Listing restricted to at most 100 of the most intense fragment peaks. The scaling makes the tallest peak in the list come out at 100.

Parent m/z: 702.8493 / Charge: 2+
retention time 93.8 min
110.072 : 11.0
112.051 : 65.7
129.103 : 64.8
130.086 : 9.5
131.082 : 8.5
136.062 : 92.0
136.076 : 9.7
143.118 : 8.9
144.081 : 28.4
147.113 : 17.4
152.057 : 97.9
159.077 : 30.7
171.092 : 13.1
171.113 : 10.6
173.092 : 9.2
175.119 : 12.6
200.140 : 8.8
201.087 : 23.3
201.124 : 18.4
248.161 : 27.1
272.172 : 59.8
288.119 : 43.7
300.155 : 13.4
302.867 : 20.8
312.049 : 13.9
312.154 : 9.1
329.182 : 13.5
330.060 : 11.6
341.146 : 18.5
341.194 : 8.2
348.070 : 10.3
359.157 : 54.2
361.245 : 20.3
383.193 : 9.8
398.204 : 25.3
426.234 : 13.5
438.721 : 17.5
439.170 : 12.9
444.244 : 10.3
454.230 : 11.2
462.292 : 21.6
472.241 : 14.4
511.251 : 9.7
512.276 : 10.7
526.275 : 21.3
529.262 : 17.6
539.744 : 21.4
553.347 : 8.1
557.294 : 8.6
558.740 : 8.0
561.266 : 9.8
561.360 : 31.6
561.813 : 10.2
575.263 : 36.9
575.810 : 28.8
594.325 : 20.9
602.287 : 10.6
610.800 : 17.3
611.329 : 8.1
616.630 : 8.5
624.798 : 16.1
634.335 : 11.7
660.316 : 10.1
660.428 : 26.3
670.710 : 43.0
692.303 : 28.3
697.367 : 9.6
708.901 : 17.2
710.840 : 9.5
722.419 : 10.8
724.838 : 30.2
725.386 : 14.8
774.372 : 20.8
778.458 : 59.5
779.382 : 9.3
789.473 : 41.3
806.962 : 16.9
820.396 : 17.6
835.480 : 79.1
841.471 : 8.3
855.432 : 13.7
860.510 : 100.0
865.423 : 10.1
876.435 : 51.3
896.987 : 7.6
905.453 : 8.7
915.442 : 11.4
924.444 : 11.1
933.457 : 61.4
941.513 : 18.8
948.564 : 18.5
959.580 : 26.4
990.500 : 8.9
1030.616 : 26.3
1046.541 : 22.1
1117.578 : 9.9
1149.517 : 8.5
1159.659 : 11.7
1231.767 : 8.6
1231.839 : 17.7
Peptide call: SAEALGPGALVS[+79.9663]PR, probability 0.99
Share of listed intensity explained: 30%
Backbone bonds with an ion: 9 of 13
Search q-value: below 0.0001
Protein's organism: Homo sapiens
Precursor neutral mass: 1403.684 Da
Order not shown by the fragments: S1-A2, G8-V11
Matched peaks: 131.082 a2; 159.077 b2; 175.119 y1; 272.172 y2; 288.119 b3; 341.146 b4-H2O; 341.194 y3-H3PO4; 359.157 b4; 438.721 y8^2; 439.170 y3; 444.244 a5; 454.230 b5-H2O; 472.241 b5; 511.251 b6-H2O; 529.262 b6; 553.347 y5-H3PO4; 778.458 y8-H3PO4; 779.382 y7; 835.480 y9-H3PO4; 876.435 y8; 915.442 y9-H2O; 933.457 y9; 948.564 y10-H3PO4; 1046.541 y10; 1117.578 y11

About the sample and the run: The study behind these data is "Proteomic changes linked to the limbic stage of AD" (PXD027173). The sample material stems from Homo sapiens. The sample: material: brain tissue, entorhinal cortex; clinical group: Alzheimer's disease (Braak stage III-IV); extract: Fe(III)-IMAC phosphopeptide enrichment. Digested with trypsin. Mass spectrometer Q Exactive HF, fragmentation HCD.